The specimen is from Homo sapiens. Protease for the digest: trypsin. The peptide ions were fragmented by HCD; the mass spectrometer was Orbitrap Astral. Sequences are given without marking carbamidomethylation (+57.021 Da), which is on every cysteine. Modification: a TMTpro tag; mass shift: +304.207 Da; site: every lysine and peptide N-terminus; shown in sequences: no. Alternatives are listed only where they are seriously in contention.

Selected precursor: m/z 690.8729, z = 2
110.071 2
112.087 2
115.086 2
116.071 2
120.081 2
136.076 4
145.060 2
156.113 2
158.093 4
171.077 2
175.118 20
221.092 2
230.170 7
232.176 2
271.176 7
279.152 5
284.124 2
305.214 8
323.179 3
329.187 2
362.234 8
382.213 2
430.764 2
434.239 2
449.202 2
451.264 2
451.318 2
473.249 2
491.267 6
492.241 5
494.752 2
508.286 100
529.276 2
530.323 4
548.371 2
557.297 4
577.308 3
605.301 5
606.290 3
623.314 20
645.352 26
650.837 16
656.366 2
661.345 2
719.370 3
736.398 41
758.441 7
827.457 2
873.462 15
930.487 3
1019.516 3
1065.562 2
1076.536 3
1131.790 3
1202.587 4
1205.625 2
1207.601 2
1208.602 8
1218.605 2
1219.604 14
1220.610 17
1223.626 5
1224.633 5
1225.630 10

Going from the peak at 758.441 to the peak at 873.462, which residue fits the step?
A gap of 115.021 fits asparagine (N) with deamidation, residue mass 115.027.

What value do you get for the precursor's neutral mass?
That works out to 1379.731 Da: (m/z − 1.00728) × 2.

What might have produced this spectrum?
#1 GPADIN[+0.9840]GYIR, 99%

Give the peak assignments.
imm. R-NH3 112.087; imm. Y 136.076; y1-NH3 158.093; y1 175.118; int. GY 221.092; y2-NH3 271.176; int. PAD 284.124; cleaved tag 305.214; b1 362.234; y3-NH3 434.239; int. IN[+0.9840]GY 449.202; y3 451.264; y4-NH3 491.267; y4 508.286; b3 530.323; y5-NH3 606.290; y5 623.314; b4 645.352; y6-NH3 719.370; y6 736.398; b5 758.441; b6 873.462; b7 930.487; y9 1019.516

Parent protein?
Inactive phospholipase C-like protein 1 (PLCL1, Q15111), residues 424 to 433.

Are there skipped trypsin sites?
No missed cleavages.

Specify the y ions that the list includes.
y1, y3, y4, y5, y6 and y9.

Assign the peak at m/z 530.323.
mz=530.323; ion=b3; description=the first 3 residues (GPA), charge 1+